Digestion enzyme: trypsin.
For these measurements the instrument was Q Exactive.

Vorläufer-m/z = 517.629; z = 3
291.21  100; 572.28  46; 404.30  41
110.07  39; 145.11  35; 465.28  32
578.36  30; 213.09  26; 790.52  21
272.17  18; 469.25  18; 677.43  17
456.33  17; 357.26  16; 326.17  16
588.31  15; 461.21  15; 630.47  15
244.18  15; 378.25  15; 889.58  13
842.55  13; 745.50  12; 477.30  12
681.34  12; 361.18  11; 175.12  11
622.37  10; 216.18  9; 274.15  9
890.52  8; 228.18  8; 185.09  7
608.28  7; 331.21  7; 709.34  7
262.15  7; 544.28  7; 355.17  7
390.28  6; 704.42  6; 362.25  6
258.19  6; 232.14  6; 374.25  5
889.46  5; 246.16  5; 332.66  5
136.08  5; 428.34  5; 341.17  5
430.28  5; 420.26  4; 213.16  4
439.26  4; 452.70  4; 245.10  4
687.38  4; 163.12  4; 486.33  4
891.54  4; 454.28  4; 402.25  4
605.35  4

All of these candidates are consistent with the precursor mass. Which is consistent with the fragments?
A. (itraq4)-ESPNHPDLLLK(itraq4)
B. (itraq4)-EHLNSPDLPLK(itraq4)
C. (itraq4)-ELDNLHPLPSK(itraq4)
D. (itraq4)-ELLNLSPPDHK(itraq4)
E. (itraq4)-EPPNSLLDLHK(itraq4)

A, which is (itraq4)-ESPNHPDLLLK(itraq4).

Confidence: 0.99
Ion assignments: 110.07 (imm. H), 145.11 (cleaved tag), 246.16 (a1), 274.15 (b1), 291.21 (y1), 326.17 (PDL internal), 355.17 (b5(2+)), 361.18 (b2), 404.30 (y2), 439.26 (PDLL internal), 452.70 (b7-17(2+)), 461.21 (b7(2+)), 544.28 (a4), 572.28 (b4), 630.47 (y4), 681.34 (a5), 709.34 (b5), 745.50 (y5), 842.55 (y6)